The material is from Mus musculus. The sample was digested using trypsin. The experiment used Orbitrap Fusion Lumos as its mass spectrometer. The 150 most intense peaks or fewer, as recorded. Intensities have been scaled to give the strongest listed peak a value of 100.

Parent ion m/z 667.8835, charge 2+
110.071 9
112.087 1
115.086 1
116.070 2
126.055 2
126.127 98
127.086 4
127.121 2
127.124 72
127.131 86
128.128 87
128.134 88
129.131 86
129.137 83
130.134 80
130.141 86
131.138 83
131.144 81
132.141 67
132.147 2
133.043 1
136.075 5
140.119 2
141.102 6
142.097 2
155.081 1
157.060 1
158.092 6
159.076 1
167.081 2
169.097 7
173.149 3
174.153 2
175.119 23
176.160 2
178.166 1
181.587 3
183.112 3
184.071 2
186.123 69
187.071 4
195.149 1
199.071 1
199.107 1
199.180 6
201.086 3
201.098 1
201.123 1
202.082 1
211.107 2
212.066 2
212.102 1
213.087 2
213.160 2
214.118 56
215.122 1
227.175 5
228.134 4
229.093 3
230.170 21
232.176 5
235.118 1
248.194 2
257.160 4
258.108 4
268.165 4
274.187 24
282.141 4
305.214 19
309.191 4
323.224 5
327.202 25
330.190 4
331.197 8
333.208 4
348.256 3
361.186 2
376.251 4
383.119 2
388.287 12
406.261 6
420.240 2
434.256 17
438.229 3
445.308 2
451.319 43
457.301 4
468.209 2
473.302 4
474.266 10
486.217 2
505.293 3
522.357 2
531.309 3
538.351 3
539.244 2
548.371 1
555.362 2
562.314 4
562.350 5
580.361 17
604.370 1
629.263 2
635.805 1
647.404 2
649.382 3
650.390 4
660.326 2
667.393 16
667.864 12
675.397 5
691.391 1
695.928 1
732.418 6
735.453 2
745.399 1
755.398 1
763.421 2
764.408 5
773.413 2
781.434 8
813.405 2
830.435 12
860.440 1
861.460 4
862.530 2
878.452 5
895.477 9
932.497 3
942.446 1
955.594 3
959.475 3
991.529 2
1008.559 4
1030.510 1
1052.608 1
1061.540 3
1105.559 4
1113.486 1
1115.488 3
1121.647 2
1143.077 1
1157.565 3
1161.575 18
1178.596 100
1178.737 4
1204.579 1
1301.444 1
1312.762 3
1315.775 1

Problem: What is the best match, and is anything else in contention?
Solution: NVLLNNSEK(+304.21) 99%

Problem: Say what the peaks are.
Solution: 126.127 = tag reporter, 127.121 = tag reporter, 127.124 = tag reporter, 127.131 = tag reporter, 128.128 = tag reporter, 128.134 = tag reporter, 129.131 = tag reporter, 129.137 = tag reporter, 130.134 = tag reporter, 130.141 = tag reporter, 131.138 = tag reporter, 131.144 = tag reporter, 132.141 = tag reporter, 132.147 = tag reporter, 186.123 = a2, 214.118 = b2, 215.122 = b2 isotope, 305.214 = intact tag, 309.191 = b3-H2O, 327.202 = b3, 451.319 = y1, 562.350 = y2-H2O, 580.361 = y2, 649.382 = y3-H2O, 755.398 = b7, 763.421 = y4-H2O, 764.408 = y4-NH3, 781.434 = y4, 878.452 = y5-NH3, 895.477 = y5, 991.529 = y6-NH3, 1008.559 = y6, 1121.647 = y7

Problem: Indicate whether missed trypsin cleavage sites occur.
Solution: No missed sites.